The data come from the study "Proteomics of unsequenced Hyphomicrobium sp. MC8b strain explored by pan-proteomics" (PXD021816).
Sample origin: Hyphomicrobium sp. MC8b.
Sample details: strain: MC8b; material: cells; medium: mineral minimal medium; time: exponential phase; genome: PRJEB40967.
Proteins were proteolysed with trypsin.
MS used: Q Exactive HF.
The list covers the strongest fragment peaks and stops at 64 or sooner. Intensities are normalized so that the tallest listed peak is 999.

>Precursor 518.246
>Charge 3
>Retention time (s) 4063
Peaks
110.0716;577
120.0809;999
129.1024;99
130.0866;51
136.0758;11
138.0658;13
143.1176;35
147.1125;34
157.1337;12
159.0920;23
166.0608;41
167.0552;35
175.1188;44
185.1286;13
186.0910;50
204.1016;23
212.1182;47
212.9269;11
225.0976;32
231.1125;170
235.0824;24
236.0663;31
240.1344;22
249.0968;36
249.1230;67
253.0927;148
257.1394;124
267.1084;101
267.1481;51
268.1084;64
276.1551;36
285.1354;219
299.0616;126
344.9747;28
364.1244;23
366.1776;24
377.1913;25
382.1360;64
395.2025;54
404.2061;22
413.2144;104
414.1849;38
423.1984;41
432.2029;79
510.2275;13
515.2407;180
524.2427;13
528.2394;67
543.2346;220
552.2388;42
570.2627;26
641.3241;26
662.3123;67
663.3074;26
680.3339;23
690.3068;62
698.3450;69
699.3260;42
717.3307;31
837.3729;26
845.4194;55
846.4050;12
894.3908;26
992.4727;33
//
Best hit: EFFHFFGLDHEK [99%]
Formula: C76H97N17O19 | Calculated mass: 1551.7147 Da | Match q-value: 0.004 | Neutral mass: 1551.716 Da | Stretches of unproven order: E1-H4
Peak identities: y1+ 147.1125, y2+ 276.1551, y3+ 413.2144, y4+ 528.2394, y5+ 641.3241, y6+ 698.3450, y7+ 845.4194, y8+ 992.4727, y1-H2O+ 129.1024, y1-NH3+ 130.0866, y3-H2O+ 395.2025, y4-H2O+ 510.2275, y6-H2O+ 680.3339, b4-H2O+ 543.2346, b5-H2O+ 690.3068, b6-H2O+ 837.3729, b7-H2O+ 894.3908, a2+ 249.1230, int. DH-CO 225.0976, int. HE-H2O 249.0968, int. DH 253.0927, int. FH-CO 257.1394, int. HE 267.1084, int. FH 285.1354, int. DHE-H2O 364.1244, int. LDH 366.1776, int. DHE 382.1360, int. GLDH 423.1984, int. FFH 432.2029, immonium H 110.0716, immonium F 120.0809